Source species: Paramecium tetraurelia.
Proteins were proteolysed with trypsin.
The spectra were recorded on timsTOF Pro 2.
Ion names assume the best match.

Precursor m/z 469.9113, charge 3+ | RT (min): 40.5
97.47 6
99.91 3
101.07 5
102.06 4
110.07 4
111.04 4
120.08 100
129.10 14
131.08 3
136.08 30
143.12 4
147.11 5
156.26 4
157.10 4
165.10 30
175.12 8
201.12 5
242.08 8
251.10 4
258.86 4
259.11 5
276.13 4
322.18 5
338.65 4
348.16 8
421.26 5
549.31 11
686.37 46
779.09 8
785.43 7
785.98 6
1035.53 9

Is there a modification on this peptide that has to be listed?
None to report.

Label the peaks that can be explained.
| m/z | ion |
|---|---|
| 175.12 | y1 +R |
| 322.18 | y2 +F |
| 421.26 | y3 +V |
| 549.31 | y4 +Q |
| 686.37 | y5 +H |
| 785.43 | y6 +V |
| 1035.53 | y8 +SY |
| 276.13 | b2 +FQ |
| 259.11 | b2-NH3 |
| 251.10 | int(SY) |
| 348.16 | int(PSY) |
| 101.07 | imm Q |
| 110.07 | imm H |
| 120.08 | imm F |
| 136.08 | imm Y |

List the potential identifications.
FQPSYVHQVFR, probability 0.99

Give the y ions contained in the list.
y1, y2, y3, y4, y5, y6 and y8.

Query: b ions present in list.
b2.

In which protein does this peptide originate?
histone acetyltransferase (GSPATT00014519001, A0D956), residues 61 to 71; the same sequence is also encoded elsewhere (other genes: 1).

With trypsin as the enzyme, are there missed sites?
Count: 0.